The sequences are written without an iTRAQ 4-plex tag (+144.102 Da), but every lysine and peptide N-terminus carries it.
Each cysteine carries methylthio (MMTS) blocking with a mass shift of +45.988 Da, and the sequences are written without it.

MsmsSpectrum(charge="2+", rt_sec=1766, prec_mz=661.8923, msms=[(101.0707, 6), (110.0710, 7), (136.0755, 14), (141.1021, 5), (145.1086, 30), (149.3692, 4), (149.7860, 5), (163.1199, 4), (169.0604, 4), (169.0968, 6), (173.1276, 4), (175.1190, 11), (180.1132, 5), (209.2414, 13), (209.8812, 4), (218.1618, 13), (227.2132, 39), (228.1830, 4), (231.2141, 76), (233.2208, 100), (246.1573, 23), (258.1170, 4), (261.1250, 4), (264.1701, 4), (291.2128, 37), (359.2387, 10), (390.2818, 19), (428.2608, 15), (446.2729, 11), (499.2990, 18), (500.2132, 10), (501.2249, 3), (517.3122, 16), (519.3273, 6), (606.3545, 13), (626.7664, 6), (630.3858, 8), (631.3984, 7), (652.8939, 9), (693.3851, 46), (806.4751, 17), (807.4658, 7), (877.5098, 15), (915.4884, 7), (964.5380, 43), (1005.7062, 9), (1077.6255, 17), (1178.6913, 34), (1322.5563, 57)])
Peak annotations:
- 291.21: y1
- 390.28: y2
- 519.33: y3
- 606.35: y4
- 693.39: y5
- 806.48: y6
- 877.51: y7
- 964.54: y8
- 1077.63: y9
- 246.16: b1
- 359.24: b2
- 446.27: b3
- 517.31: b4
- 630.39: b5
- 428.26: b3-H2O
- 499.30: b4-H2O
- 915.49: b8-H2O
- 218.16: a1
- 652.89: precursor-H2O^2+
- 145.11: cleaved tag
Sequence: TISAISSEVK (99%)
Mods: only the fixed ones
Chemical formula: C52[13C]6H103N13[15N]2O19
Cleavages seen: 9 of 9
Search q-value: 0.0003
Neutral mass: 1321.770 Da
Order not shown by the fragments: none

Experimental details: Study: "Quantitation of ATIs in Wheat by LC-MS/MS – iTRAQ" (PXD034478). Species in the dataset: Triticum aestivum and Triticum turgidum subsp. durum. Recorded for this sample: material: wholemeal flour (grain); extract: total extractable protein (50% 1-propanol, Tris-HCl, DTT), tryptic peptides; itraq mix: control cultivar (114, 116) and ATI-silenced line (115, 117). The digest was prepared with trypsin. Acquisition instrument: Q Exactive HF.